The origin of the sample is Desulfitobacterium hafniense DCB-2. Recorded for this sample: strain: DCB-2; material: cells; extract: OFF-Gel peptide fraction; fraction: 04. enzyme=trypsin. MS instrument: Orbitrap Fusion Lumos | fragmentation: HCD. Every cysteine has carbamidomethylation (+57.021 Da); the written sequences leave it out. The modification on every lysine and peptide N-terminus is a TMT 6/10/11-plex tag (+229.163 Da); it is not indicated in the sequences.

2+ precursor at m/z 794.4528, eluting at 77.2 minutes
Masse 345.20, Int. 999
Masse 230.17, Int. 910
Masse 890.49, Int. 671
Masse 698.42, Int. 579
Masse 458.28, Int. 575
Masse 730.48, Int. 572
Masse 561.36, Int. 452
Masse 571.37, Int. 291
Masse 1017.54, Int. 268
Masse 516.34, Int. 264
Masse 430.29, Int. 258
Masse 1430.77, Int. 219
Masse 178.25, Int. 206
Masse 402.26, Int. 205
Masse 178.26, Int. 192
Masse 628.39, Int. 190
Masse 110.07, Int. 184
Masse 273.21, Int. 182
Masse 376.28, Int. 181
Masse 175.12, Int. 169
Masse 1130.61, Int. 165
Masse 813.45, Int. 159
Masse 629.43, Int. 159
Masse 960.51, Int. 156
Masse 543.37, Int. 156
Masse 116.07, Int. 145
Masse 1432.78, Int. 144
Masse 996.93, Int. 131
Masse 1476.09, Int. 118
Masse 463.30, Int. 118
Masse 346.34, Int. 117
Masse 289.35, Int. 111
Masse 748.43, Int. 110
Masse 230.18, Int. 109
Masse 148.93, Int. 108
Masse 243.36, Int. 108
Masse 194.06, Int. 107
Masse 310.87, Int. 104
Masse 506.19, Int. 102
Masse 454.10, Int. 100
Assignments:
| m/z | ion |
|---|---|
| 376.28 | y1 |
| 561.36 | y3 |
| 698.42 | y4 |
| 813.45 | y5 |
| 960.51 | y6 |
| 1017.54 | y7 |
| 1130.61 | y8 |
| 345.20 | b1 |
| 458.28 | b2 |
| 571.37 | b3 |
| 628.39 | b4 |
| 890.49 | b6 |
| 430.29 | a2 |
| 543.37 | a3 |
| 110.07 | imm. H |
| 230.17 | whole tag |
Ranking: {"DIIGFDHGQK": "99%"}
PTMs: only the fixed ones; Molecular formula: C66[13C]8H116N16[15N]2O20; Mass error: +5.5 ppm; Matched intensity: 61%; Backbone bonds with an ion: 8 of 9; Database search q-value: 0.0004; Stretches of unproven order: G8-Q9